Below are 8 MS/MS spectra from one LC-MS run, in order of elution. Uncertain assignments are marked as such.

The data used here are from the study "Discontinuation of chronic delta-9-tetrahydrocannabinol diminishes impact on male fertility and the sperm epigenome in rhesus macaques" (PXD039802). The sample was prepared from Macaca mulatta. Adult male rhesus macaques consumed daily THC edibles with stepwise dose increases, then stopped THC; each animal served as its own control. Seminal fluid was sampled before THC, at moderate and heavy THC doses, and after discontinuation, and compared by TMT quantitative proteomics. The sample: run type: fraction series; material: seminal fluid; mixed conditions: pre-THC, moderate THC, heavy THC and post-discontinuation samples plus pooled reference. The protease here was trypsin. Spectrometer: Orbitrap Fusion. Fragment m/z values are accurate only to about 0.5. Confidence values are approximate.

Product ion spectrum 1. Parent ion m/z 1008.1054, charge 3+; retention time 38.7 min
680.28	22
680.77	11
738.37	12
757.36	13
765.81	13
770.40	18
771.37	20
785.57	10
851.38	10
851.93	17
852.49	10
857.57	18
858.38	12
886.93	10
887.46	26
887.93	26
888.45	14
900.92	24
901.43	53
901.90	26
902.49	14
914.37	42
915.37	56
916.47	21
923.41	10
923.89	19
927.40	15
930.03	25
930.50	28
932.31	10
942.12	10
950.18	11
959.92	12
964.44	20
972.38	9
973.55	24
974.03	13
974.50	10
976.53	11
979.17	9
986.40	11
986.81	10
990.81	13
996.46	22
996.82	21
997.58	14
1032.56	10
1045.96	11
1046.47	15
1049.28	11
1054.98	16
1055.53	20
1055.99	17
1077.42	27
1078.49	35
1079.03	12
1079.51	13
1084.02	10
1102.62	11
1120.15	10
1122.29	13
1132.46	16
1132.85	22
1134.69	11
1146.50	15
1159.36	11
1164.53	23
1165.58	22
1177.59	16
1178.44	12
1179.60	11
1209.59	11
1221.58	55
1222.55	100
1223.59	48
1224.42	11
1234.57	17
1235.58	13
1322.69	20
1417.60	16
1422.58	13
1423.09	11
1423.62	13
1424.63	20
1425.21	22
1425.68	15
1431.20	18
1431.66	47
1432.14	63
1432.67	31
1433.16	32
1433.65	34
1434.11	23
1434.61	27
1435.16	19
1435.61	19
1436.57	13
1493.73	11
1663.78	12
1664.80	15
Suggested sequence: not identified

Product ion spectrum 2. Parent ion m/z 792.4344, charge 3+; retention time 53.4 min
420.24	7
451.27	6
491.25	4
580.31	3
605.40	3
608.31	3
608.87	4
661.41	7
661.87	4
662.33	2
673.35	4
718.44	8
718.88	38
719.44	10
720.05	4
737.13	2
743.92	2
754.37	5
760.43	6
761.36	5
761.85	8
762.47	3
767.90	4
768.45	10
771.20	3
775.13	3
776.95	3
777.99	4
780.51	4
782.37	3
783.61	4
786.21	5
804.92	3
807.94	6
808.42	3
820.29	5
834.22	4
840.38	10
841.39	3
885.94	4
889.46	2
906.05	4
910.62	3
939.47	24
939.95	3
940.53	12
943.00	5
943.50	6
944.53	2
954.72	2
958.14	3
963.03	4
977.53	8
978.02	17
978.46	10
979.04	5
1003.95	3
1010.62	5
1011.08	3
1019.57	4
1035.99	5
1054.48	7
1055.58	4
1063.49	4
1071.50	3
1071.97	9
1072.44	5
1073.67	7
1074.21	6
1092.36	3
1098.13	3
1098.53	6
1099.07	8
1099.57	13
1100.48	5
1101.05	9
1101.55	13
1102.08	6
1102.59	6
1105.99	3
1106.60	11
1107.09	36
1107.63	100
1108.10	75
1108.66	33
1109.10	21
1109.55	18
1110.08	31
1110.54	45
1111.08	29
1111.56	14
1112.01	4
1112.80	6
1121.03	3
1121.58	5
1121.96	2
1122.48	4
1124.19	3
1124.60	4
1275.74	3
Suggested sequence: [+304.2071]-GENGVQK[+304.2071]DVSQSSIYR (prob. 0.99)
Fragment annotation: 451.27 (y3 +IYR); 840.38 (y7); 939.47 (y8 +V); 1054.48 (y9 +D); 491.25 (b2 +[+304.2071]-GE); 605.40 (b3 +N); 889.46 (b6 +GVQ); 718.88 (b8(2+) +K[+304.2071]D); 768.45 (b9(2+) +V); 1101.55 (b15(2+)); 841.39 (y7 isotope); 1055.58 (y9 isotope)

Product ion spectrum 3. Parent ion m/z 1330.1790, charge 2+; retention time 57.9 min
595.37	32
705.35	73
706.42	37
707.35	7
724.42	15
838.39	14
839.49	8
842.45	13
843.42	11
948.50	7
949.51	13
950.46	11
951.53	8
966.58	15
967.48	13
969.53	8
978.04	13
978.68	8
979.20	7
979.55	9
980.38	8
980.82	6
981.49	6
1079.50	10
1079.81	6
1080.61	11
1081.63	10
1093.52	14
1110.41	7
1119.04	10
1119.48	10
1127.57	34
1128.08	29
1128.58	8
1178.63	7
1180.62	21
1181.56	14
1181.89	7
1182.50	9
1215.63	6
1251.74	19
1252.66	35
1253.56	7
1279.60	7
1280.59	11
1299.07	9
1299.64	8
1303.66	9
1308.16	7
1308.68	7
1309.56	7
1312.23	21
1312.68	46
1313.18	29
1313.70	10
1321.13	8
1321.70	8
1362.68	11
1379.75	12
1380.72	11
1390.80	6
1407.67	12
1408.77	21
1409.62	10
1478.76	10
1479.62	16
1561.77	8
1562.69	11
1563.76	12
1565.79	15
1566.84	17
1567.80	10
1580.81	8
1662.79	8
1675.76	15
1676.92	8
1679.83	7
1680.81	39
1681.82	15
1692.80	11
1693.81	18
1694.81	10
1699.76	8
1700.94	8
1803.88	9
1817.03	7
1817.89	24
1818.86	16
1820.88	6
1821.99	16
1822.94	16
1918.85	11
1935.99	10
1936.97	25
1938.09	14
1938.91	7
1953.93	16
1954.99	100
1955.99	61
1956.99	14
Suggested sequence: [+304.2071]-TPSDHHNWQATLQN[+0.9840]ESGK[+304.2071] (prob. 0.60) or [+304.2071]-TPSDHHNWQ[+0.9840]ATLQNESGK[+304.2071] (prob. 0.20) or [+304.2071]-TPSDHHNWQATLQ[+0.9840]NESGK[+304.2071] (prob. 0.10)
Same sequence; the site is what is uncertain.
Fragment annotation (top candidate): 595.37 (y3 +SGK[+304.2071]); 724.42 (y4 +E); 967.48 (y6 +QN[+0.9840]); 1080.61 (y7 +L); 1252.66 (y9 +AT); 1380.72 (y10 +Q); 1566.84 (y11 +W); 1680.81 (y12 +N); 1817.89 (y13 +H); 1954.99 (y14 +H); 978.04 (y14(2+)); 1127.57 (y17(2+) +PSD); 705.35 (b4); 842.45 (b5 +H); 979.55 (b6 +H); 1093.52 (b7 +N); 1279.60 (b8 +W); 1407.67 (b9 +Q); 1478.76 (b10 +A); 1692.80 (b12 +TL); 1820.88 (b13 +Q); 1935.99 (b14 +N[+0.9840]); 949.51 (y6-H2O); 1362.68 (y10-H2O); 1662.79 (y12-H2O); 1936.97 (y14-H2O); 1561.77 (b11-H2O); 1562.69 (b11-NH3); 1675.76 (b12-NH3); 1803.88 (b13-NH3); 1918.85 (b14-NH3); 1321.13 (p-H2O(2+)); 706.42 (b4 isotope); 1253.56 (y9 isotope); 1563.76 (b11-NH3 isotope); 1567.80 (y11 isotope); 1676.92 (b12-NH3 isotope); 1681.82 (y12 isotope); 1818.86 (y13 isotope); 1938.09 (y14-H2O isotope); 1955.99 (y14 isotope)

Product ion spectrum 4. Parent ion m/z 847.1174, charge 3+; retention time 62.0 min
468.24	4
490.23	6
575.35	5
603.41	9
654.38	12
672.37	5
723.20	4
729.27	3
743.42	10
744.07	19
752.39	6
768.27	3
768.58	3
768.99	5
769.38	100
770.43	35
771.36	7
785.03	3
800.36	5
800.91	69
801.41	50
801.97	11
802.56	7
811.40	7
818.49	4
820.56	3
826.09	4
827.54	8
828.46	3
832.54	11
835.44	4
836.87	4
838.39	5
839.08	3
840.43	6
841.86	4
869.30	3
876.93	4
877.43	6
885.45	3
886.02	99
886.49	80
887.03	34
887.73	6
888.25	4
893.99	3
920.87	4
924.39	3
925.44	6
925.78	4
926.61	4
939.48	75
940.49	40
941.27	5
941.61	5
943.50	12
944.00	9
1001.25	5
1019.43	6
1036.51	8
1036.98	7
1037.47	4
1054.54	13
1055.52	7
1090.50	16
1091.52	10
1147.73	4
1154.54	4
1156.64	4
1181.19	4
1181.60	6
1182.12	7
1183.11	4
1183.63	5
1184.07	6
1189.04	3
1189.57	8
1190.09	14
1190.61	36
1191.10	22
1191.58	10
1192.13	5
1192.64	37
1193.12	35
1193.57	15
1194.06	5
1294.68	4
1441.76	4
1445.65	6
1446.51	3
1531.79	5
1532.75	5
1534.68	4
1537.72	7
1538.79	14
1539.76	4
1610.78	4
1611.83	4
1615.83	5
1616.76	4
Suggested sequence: [+304.2071]-YGEN[+0.9840]GVQK[+304.2071]DVSQSSIYR (prob. 0.98)
Fragment annotation: 840.43 (y7); 939.48 (y8 +V); 1054.54 (y9 +D); 744.07 (y10(2+) +K[+304.2071]); 886.02 (y13(2+) +GVQ); 943.50 (y14(2+) +N[+0.9840]); 468.24 (b1 +[+304.2071]-Y); 654.38 (b3 +GE); 769.38 (b4 +N[+0.9840]); 925.44 (b6 +GV); 743.42 (b8(2+) +QK[+304.2071]); 800.91 (b9(2+) +D); 752.39 (b4-NH3); 770.43 (b4 isotope); 940.49 (y8 isotope); 1055.52 (y9 isotope)

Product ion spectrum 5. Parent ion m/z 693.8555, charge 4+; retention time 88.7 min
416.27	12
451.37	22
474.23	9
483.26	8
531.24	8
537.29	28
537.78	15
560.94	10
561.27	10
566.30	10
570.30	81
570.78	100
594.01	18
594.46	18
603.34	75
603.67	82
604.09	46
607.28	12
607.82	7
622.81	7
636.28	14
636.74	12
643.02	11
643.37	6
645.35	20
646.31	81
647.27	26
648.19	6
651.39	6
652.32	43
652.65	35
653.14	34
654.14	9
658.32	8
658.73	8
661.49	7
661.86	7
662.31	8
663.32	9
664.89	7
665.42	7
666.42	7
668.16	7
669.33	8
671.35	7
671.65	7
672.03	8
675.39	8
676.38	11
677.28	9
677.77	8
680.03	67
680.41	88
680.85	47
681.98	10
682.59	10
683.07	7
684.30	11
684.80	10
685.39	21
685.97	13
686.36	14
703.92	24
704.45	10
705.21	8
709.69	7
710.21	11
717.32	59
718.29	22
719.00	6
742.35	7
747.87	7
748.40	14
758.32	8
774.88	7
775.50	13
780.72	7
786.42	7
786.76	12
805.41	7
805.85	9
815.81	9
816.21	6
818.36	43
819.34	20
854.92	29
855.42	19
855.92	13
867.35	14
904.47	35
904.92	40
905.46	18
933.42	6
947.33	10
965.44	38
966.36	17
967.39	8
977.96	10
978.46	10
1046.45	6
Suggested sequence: [+304.2071]-SLGISPFHEHAEVVFTAN[+0.9840]DSGPR (prob. 0.95)
Fragment annotation: 416.27 (y4); 531.24 (y5 +D); 646.31 (y6 +N[+0.9840]); 717.32 (y7 +A); 818.36 (y8 +T); 965.44 (y9 +F); 682.59 (y13(2+)); 675.39 (b4); 805.41 (b12(2+)); 854.92 (b13(2+) +V); 904.92 (b14(2+) +V); 603.67 (b14(3+)); 977.96 (b15(2+) +F); 652.65 (b15(3+)); 1046.45 (y10-H2O); 647.27 (y6 isotope); 718.29 (y7 isotope); 819.34 (y8 isotope); 966.36 (y9 isotope)

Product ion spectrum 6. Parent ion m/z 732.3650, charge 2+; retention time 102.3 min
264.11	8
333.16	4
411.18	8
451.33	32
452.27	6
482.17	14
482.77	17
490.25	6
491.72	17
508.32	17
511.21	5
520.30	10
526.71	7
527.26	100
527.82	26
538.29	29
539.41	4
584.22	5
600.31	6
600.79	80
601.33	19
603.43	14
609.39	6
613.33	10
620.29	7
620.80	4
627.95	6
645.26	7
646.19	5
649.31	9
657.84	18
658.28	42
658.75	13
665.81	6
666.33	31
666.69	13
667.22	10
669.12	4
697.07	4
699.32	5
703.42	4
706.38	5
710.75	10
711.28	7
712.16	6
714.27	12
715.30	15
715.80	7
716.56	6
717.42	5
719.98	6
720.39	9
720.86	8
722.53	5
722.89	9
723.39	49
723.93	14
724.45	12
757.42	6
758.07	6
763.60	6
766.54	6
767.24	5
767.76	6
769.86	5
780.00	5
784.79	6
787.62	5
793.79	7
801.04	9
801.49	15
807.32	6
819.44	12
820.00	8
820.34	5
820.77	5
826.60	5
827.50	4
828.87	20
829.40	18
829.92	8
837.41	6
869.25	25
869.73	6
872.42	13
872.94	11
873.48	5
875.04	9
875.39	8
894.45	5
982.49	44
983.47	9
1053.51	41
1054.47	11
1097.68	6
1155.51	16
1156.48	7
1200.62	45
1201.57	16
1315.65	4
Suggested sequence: [+304.2071]-NALESYAFNM (prob. 0.99)
Fragment annotation: 264.11 (y2 +NM); 411.18 (y3 +F); 482.17 (y4 +A); 645.26 (y5 +Y); 490.25 (b2 +[+304.2071]-NA); 603.43 (b3 +L); 819.44 (b5 +ES); 982.49 (b6 +Y); 1053.51 (b7 +A); 1200.62 (b8 +F); 801.49 (b5-H2O); 714.27 (y6-H2O or b4-H2O); 715.30 (b4-NH3 or y6-NH3); 723.39 (p-H2O(2+)); 983.47 (b6 isotope); 1054.47 (b7 isotope); 1201.57 (b8 isotope)

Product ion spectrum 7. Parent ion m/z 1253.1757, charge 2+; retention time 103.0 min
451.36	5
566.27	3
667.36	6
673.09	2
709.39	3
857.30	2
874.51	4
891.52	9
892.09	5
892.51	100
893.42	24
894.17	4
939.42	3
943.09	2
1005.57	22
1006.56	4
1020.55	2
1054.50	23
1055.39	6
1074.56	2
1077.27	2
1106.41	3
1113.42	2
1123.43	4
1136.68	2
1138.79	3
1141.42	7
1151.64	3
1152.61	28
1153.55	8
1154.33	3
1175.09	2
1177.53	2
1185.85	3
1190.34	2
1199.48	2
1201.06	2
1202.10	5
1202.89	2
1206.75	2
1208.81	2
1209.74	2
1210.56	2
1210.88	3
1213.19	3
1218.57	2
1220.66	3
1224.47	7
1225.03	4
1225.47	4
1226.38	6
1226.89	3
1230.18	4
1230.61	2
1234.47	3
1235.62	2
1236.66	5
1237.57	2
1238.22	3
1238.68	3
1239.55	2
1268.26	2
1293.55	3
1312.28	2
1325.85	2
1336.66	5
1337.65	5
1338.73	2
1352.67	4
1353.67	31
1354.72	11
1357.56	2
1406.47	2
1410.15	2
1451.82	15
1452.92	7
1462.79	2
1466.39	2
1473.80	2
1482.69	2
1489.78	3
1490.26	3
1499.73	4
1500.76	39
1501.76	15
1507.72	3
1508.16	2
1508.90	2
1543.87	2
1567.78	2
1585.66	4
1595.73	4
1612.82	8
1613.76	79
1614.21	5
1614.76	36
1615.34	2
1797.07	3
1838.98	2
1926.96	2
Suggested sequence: [+304.2071]-AQ[+0.9840]GFTEDSIVFLPQTDK[+304.2071] (prob. 0.95)
Fragment annotation: 451.36 (y1 +K[+304.2071]); 566.27 (y2 +D); 667.36 (y3 +T); 892.51 (y5 +PQ); 1005.57 (y6 +L); 1152.61 (y7 +F); 1451.82 (y10 +SIV); 1797.07 (y13 +TED); 709.39 (b4); 939.42 (b6 +TE); 1054.50 (b7 +D); 1141.42 (b8 +S); 1353.67 (b10 +IV); 1500.76 (b11 +F); 1613.76 (b12 +L); 1838.98 (b14 +PQ); 874.51 (y5-H2O); 1926.96 (y14-NH3); 1123.43 (b8-H2O); 1236.66 (b9-H2O); 1336.66 (b10-NH3); 1482.69 (b11-H2O); 1595.73 (b12-H2O); 893.42 (y5 isotope); 1006.56 (y6 isotope); 1055.39 (b7 isotope); 1153.55 (y7 isotope); 1337.65 (b10-NH3 isotope); 1354.72 (b10 isotope); 1452.92 (y10 isotope); 1501.76 (b11 isotope)

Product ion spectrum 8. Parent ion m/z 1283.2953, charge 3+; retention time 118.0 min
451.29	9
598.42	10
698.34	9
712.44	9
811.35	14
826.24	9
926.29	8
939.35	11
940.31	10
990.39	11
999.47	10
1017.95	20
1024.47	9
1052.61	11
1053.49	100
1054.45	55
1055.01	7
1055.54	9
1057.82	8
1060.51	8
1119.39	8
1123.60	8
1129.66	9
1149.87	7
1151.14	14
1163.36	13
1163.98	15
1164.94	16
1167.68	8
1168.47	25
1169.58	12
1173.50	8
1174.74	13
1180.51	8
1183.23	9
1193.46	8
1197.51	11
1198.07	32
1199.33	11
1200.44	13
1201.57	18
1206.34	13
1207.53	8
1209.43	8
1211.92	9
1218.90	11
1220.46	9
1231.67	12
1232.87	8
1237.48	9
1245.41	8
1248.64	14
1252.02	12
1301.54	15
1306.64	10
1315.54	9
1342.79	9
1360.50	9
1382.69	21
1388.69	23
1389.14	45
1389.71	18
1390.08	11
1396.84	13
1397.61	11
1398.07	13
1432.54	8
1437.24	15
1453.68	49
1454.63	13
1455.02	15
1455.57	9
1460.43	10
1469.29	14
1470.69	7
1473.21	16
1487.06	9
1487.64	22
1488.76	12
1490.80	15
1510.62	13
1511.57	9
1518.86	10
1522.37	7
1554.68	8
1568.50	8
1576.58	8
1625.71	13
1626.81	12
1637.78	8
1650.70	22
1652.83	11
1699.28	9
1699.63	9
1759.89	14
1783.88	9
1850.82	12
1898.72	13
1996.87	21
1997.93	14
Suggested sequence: [+304.2071]-DFMIQ[+0.9840]GGDITAGDGTGGVSIYGETFPDENFK[+304.2071] (prob. 0.80) or [+304.2071]-DFMIQGGDITAGDGTGGVSIYGETFPDENFK[+304.2071] as its M+1 isotope (prob. 0.05) or none of these (prob. 0.15)
Fragment annotation (top candidate): 451.29 (y1 +K[+304.2071]); 598.42 (y2 +F); 712.44 (y3 +N); 1053.49 (y6 +PDE); 1301.54 (y8 +TF); 1487.64 (y10 +GE); 1650.70 (y11 +Y); 1850.82 (y13 +SI); 1198.07 (y20(2+)); 698.34 (b3 +[+304.2071]-DFM); 811.35 (b4 +I); 1898.72 (b17); 999.47 (b18(2+) +V); 1209.43 (b22(2+)); 1568.50 (b28(2+)); 1625.71 (b29(2+) +N); 1699.28 (b30(2+) +F); 1470.69 (y10-NH3); 990.39 (b18-H2O(2+)); 1315.54 (b24-H2O(2+)); 1200.44 (y7 or b22-H2O(2+)); 1398.07 (b25(2+) or y24(2+)); 1488.76 (y10 isotope)